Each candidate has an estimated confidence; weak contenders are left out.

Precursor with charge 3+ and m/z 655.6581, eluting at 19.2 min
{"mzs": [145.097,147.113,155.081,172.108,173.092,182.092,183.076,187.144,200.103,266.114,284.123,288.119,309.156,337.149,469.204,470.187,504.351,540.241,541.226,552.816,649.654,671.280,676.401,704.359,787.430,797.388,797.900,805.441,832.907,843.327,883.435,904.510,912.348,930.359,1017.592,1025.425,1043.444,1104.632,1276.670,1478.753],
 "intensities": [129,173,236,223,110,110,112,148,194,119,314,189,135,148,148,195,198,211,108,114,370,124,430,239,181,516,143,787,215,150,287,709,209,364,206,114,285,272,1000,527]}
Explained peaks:
- y12, 1276.670
- y7, 805.441
- y8, 904.510
- y14, 1478.753
- y15^2, 797.388
- y6, 676.401
- prec-18^3, 649.654
- b10-18, 930.359
- b3-17, 284.123
- y17^2, 883.435
- b11-18, 1043.444
- y10, 1104.632
- y13^2, 704.359
- int AT-18, 155.081
- a2, 172.108
- y16^2, 832.907
- b6-18, 540.241
- y9, 1017.592
- y4, 504.351
- b5-17, 470.187
- b2, 200.103
- int TAD, 288.119
- y7-18, 787.430
- y1, 147.113
- b9-18, 843.327
- b5-18, 469.204
- int AT-28, 145.097
- b7-18, 671.280
- y10^2, 552.816
- b2-17, 183.076
- b2-18, 182.092
- int AT, 173.092
- b6-17, 541.226
Match: QATADAMGDSLVEGDKTKK (0.99)
PTMs: none | Molecular formula: C80H137N23O32S | Precursor error: +0.2 ppm | Matched intensity: 90% | Cleavages seen: 13 of 18 | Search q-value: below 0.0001 | Neutral mass: 1963.952 Da

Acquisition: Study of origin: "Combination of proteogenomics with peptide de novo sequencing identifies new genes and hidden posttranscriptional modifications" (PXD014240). Species of origin: Sordaria macrospora. Enzyme: trypsin.